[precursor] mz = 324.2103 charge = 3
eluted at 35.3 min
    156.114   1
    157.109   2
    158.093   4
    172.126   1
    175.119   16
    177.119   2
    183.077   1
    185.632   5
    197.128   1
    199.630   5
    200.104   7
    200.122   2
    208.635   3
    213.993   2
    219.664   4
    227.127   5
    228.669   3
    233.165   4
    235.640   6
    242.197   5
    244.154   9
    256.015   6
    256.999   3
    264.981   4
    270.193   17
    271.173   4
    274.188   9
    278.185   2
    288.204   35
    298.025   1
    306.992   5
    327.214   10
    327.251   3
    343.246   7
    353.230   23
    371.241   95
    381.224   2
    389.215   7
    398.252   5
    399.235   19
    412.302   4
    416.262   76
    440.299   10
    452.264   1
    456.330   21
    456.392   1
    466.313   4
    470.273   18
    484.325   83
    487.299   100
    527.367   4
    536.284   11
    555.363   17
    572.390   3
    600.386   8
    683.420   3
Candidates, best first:
  RITIAQIR | 99%
Chemical formula: C42H79N15O11
Precursor mass error: +0.7 ppm
Bonds covered: 6 of 7
Measured neutral mass: 969.609 Da
Fragment ions:
    156.114   1 ?
    157.109   2 y1-H2O
    158.093   4 y1-NH3
    172.126   1 ?
    175.119   16 y1
    177.119   2 b3-H2O++
    183.077   1 ?
    185.632   5 ?
    197.128   1 ?
    199.630   5 ?
    200.104   7 int AQ
    200.122   2 y3-NH3++
    208.635   3 y3++
    213.993   2 ?
    219.664   4 ?
    227.127   5 ?
    228.669   3 ?
    233.165   4 ?
    235.640   6 y4-NH3++
    242.197   5 a2
    244.154   9 y4++
    256.015   6 ?
    256.999   3 ?
    264.981   4 ?
    270.193   17 b2
    271.173   4 ?
    274.188   9 ?
    278.185   2 b5++
    288.204   35 y2
    298.025   1 ?
    306.992   5 ?
    327.214   10 ?
    327.251   3 ?
    343.246   7 a3
    353.230   23 b3-H2O
    371.241   95 b3
    381.224   2 ?
    389.215   7 ?
    398.252   5 y3-H2O
    399.235   19 y3-NH3
    412.302   4 ?
    416.262   76 y3
    440.299   10 ?
    452.264   1 ?
    456.330   21 a4
    456.392   1 ?
    466.313   4 b4-H2O
    470.273   18 y4-NH3
    484.325   83 b4
    487.299   100 y4
    527.367   4 a5
    536.284   11 ?
    555.363   17 b5
    572.390   3 ?
    600.386   8 y5
    683.420   3 b6

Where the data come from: The sample was taken from Homo sapiens. Digestion enzyme: trypsin. The peptide ions were fragmented by HCD.